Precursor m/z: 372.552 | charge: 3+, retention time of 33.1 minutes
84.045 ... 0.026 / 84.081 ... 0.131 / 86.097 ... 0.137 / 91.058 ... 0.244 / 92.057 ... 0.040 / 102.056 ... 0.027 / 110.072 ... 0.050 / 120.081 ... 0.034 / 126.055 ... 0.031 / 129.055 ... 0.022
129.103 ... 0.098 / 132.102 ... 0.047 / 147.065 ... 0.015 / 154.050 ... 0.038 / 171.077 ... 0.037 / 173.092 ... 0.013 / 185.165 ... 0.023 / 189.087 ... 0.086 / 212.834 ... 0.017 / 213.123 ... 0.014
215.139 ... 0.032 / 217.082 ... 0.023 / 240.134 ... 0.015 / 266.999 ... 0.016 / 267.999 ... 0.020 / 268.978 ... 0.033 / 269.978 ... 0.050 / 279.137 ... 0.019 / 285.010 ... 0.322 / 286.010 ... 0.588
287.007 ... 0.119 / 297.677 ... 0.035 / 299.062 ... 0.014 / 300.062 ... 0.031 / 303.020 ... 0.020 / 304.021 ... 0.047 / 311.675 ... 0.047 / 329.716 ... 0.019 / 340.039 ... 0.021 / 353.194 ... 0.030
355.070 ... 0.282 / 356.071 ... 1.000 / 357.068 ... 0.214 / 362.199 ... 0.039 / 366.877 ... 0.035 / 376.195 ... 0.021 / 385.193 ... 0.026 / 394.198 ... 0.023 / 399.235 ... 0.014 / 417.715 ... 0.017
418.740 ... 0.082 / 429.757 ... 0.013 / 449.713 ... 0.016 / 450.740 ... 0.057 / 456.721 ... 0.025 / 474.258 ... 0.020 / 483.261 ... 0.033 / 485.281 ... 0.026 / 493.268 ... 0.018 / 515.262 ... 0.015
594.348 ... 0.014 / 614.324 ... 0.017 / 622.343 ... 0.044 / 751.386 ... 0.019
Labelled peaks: 132.10 y1, 329.72 y5(2+), 429.76 y7(2+), 485.28 y8-H2O(2+), 240.13 b2-H2O, 366.88 precursor-NH3(3+), 84.05 E-H2O immonium, 84.08 K-NH3 immonium, 86.10 L/I immonium, 102.06 E immonium
Peptide call: KEAELREKL
Estimated probability: 90%
Monoisotopic mass: 1114.6346 Da
Explained intensity: 10%
Backbone bonds with an ion: 3 of 8
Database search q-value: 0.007
Protein match: GRIP and coiled-coil domain-containing protein 2 (GCC2, Q8IWJ2)
Residues: 1403-1411
Taxon: Homo sapiens
Order taken from the database: K1-E2, A3-E4, L5-K8

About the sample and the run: Organism(s): Homo sapiens. Digestion: none; peptides measured without protease treatment. Fragmentation was carried out by HCD, with Q Exactive HF as the instrument.